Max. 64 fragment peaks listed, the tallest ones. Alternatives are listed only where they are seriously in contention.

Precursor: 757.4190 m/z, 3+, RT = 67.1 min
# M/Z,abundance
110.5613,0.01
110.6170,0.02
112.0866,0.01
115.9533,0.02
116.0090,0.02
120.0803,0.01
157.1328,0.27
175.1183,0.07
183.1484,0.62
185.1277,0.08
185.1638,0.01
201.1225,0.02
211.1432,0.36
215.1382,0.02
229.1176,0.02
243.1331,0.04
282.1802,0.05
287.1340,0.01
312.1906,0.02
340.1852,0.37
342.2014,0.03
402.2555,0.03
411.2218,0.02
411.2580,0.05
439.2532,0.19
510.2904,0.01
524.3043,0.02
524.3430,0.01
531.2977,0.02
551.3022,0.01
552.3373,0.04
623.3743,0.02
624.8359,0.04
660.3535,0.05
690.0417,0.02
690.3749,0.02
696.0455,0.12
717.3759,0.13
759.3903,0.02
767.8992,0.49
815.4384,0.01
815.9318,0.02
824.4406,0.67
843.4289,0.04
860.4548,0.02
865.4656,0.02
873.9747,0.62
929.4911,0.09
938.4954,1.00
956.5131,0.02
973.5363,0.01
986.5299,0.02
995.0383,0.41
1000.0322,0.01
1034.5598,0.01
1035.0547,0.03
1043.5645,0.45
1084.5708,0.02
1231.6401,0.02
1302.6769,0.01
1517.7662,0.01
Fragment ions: 938.4954 -> y16 2+; 824.4406 -> y14 2+; 873.9747 -> y15 2+; 183.1484 -> LP-CO internal; 767.8992 -> y13 2+; 1043.5645 -> y18 2+; 995.0383 -> y17 2+; 340.1852 -> PLE internal; 211.1432 -> LP internal; 157.1328 -> a2; 439.2532 -> PLEV internal; 717.3759 -> y12 2+; 696.0455 -> y18 3+; 929.4911 -> y16-H2O 2+; 185.1277 -> b2; 175.1183 -> y1; 282.1802 -> b3; 243.1331 -> LE internal; 624.8359 -> y10 2+; 843.4289 -> y7-NH3; 552.3373 -> PLEVI internal; 402.2555 -> y3; 342.2014 -> LEV internal; 1035.0547 -> y18-NH3 2+; 531.2977 -> y4; 865.4656 -> y15-NH3 2+; 956.5131 -> y8-NH3; 815.9318 -> y14-NH3 2+; 986.5299 -> y17-NH3 2+; 1084.5708 -> y9-NH3; 623.3743 -> b6; 1231.6401 -> y10-NH3; 759.3903 -> y13-NH3 2+; 215.1382 -> IT internal; 860.4548 -> y7; 229.1176 -> EV internal; 524.3043 -> b5; 201.1225 -> IS internal; 815.4384 -> y14-H2O 2+; 973.5363 -> y8; 120.0803 -> F immonium; 1034.5598 -> y18-H2O 2+; 112.0866 -> R-NH3 immonium; 1517.7662 -> y13-NH3; 551.3022 -> y9 2+; 287.1340 -> TNA internal; 1302.6769 -> y11-NH3
Candidate peptides: {"ALPLEVITNAFQISLEEARR": 0.50, "ALPLEVLTNAFQISLEEARR": 0.50}
Observed mass: 2269.235 Da

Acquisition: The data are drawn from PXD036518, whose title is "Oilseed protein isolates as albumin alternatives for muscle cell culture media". Recorded for this sample: organism: Brassica napus; material: rapeseed protein isolate; extract: alkaline extraction, acid precipitation, soluble at pH 7.2, ultrafiltration 3 kDa. Cleaved with trypsin. Instrument = Orbitrap Exploris 480; fragmentation = HCD.